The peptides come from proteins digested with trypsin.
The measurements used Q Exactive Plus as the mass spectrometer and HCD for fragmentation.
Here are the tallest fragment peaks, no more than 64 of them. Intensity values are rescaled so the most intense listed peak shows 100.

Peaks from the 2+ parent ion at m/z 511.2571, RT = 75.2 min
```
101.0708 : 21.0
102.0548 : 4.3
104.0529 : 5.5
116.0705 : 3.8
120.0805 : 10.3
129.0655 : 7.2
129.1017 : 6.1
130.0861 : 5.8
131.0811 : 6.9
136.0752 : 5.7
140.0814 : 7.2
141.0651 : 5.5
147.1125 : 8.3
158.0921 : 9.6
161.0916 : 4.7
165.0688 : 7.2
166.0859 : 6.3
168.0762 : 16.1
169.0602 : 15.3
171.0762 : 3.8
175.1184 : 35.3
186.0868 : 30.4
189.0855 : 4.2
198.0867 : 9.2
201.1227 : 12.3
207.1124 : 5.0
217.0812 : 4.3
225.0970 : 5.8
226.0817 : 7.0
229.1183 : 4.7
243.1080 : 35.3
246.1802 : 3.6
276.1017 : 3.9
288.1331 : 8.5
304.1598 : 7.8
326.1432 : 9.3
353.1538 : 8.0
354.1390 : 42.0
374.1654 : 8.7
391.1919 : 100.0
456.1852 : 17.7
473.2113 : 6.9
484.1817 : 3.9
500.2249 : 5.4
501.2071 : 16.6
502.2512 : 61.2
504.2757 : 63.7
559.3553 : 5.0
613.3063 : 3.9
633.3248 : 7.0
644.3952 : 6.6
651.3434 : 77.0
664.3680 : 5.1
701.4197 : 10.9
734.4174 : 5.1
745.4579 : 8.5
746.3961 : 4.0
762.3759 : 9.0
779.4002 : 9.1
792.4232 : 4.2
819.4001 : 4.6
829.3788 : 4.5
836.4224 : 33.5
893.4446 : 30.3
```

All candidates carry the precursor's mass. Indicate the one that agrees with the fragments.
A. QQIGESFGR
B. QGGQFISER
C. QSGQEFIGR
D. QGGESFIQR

Pick B, QGGQFISER. Matching b and y ions: 2 for A, 10 for B, 2 for C and 6 for D.

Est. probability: 99%
Assignments:
175.1184,y1 +R
304.1598,y2 +E
391.1919,y3 +S
504.2757,y4 +I
651.3434,y5 +F
779.4002,y6 +Q
836.4224,y7 +G
893.4446,y8 +G
186.0868,b2 +QG
243.1080,b3 +G
374.1654,y3-NH3
762.3759,y6-NH3
819.4001,y7-NH3
168.0762,b2-H2O
169.0602,b2-NH3
225.0970,b3-H2O
226.0817,b3-NH3
353.1538,b4-H2O
354.1390,b4-NH3
500.2249,b5-H2O
501.2071,b5-NH3
613.3063,b6-H2O
829.3788,b8-H2O
101.0708,a1
158.0921,a2
502.2512,precursor-H2O^2+
189.0855,internal SE-CO
201.1227,internal IS
217.0812,internal SE
102.0548,imm. E
120.0805,imm. F